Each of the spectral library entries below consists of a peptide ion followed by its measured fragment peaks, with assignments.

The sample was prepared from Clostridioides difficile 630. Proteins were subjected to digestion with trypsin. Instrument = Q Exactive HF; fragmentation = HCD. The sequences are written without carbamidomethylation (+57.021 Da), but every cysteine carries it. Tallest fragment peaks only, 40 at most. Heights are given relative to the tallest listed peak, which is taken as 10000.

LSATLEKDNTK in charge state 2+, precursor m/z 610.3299
110.072:1824
129.102:3337 y1-H2O
130.087:2159 y1-NH3
131.082:1219
145.097:949
147.113:3064 y1
173.129:3521 a2
183.113:4402 b2-H2O
187.144:1093
201.124:3669 b2
210.150:1906
221.084:1571
239.095:1704
242.113:1271 int. SAT-H2O
248.160:950 y2
254.149:2935 b3-H2O
260.125:971 int. SAT
285.010:1799
299.060:1744
355.070:10000
355.198:1915 b4-H2O
362.205:2205 y3
373.207:1184 b4
424.230:1202 y7++
474.754:3284 y8++
477.228:2366 y4
510.272:2842 y9++
544.780:1284 y10-H2O++
553.791:4924 y10++
601.321:1176 parent-H2O++
601.826:1208 parent-H2O++ isotope
605.327:3857 y5
716.355:1525 y6-H2O
734.370:6313 y6
829.444:930 y7-H2O
847.454:5474 y7
948.499:4917 y8
1001.522:963 y9-H2O
1019.535:3936 y9
1106.572:2805 y10
Est. probability: 0.99

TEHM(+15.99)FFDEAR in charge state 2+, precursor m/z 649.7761
110.072:10000 imm H
120.081:5859 imm F
129.103:5054
130.086:728
136.076:2551
140.070:711
147.113:823
159.092:974
170.060:718
175.119:4070 y1
193.109:665
197.128:615
203.103:2351 a2
211.874:892
211.896:941
215.139:1514
221.104:897
226.119:626
233.165:1840
246.157:4485 y2
350.149:970 b3-H2O
368.157:4353 b3
375.198:2896 y3
441.203:664
467.233:633
490.228:966 y4
502.733:6104 y8-CH4SO++
534.731:5522 y8++
617.781:2605 parent-CH4SO++
636.322:1876
637.293:1987 y5
776.397:806
784.362:7339 y6
786.344:627
812.453:842
841.386:613
867.399:9722 y7-CH4SO
931.401:2585 y7
975.392:1522
1004.457:2068 y8-CH4SO
Est. probability: 0.99

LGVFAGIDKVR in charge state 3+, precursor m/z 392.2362
120.081:10000 imm F
129.103:2544 int. GV-CO
130.086:191
136.076:705
143.118:820 a2
147.113:829
149.023:2971
157.098:447 int. GV
167.035:382
169.086:177
171.113:779 b2
175.119:754 y1
177.102:2825
191.118:1346 int. FA-CO
219.113:598 int. FA
219.150:767 int. VF-CO
246.181:191
247.144:209 int. VF
251.122:461
259.144:224
263.104:450
276.134:201 int. FAG
304.166:737 int. GVF
305.984:325
317.219:400
334.141:1066
344.210:1037 y6++
379.730:1553 y7++
402.284:1271 y3
405.215:195
432.247:521
453.265:1692 y8++
517.309:1919 y4
531.312:188 y10++
579.315:1691
630.394:476 y5
670.392:149 y6-NH3
687.416:4841 y6
758.452:4104 y7
905.520:2098 y8
Est. probability: 0.99

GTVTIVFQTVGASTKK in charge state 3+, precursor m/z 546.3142
110.071:2432
113.071:2371
120.081:5562 imm F
129.102:9419 y1-H2O
130.087:2791 y1-NH3
131.082:4011 a2
143.118:10000
147.113:5425 y1
157.097:4023 int. VG
159.077:3347 b2
171.113:3418
173.129:3284 int. TV-CO
185.165:3005
187.144:9395 int. TI-CO
201.124:3081 int. TV
215.139:6543 int. TI
218.150:4739
219.150:2839
240.134:4299 b3-H2O
296.197:2673 int. VTI-H2O
314.208:3357 int. VTI
446.236:2554
517.273:6055
533.800:3237 y10++
540.817:2146
558.362:2588
583.332:3477 y11++
591.347:9771 y6
630.359:5005
690.408:7739
690.893:4019
768.935:3083
791.464:8291 y8
793.421:5889
902.497:2900 y9-NH3
919.528:4312 y9
922.464:5264
943.555:2458
1066.588:8667 y10
1165.659:4666 y11
Est. probability: 0.99